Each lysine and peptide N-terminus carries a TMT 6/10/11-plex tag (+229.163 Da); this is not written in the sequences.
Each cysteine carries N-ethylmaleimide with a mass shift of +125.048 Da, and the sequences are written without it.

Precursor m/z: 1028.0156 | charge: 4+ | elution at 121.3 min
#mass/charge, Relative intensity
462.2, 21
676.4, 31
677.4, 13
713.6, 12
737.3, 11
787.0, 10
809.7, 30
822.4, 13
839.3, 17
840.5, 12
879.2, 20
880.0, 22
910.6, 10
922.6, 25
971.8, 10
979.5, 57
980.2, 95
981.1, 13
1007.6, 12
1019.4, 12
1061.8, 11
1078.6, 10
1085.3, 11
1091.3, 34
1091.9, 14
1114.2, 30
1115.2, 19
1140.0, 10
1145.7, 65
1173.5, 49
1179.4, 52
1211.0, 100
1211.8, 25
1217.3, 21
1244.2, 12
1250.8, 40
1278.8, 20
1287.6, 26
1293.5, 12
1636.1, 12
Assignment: AMASINERPIIFALSNPTAQAECTAEDAYTLTEGR
Probability: 90%
Modifications: only the fixed ones | Molecular formula: C174[13C]4H283N46[15N]O60S2 | Error: +6.0 ppm | Intensity explained: 29% | Bond coverage: 11 of 34 | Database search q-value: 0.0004 | Protein match: NAD-dependent malic enzyme, mitochondrial (Me2, Q99KE1) | Location: 406-440 | Taxon: Mus musculus | Precursor neutral mass: 4108.033 Da | Residues whose order the peaks leave open: A1-I11, A13-L14, P17-T18, Q20-D27, T30-L31, T32-R35
Fragment ions: {"979.5": "b(16) 2+", "676.4": "y(6)", "1114.2": "b(19) 2+", "922.6": "b(15) 2+", "462.2": "y(4)", "879.2": "b(14) 2+", "839.3": "y(7)", "822.4": "b(13) 2+ or y(7)-NH3", "677.4": "y(6) M+1", "1636.1": "b(28) 2+", "840.5": "y(7) M+1", "713.6": "b(11) 2+", "1078.6": "b(18) 2+", "910.6": "y(8)", "787.0": "b(12) 2+"}

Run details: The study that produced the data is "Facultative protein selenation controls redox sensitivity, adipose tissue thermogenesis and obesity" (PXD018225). Material from Mus musculus was analysed. Proteolysis: trypsin. Mass spectrometer: LTQ Orbitrap Velos. Fragmentation method: CID. MS2 resolution: low (0.5 m/z tolerance).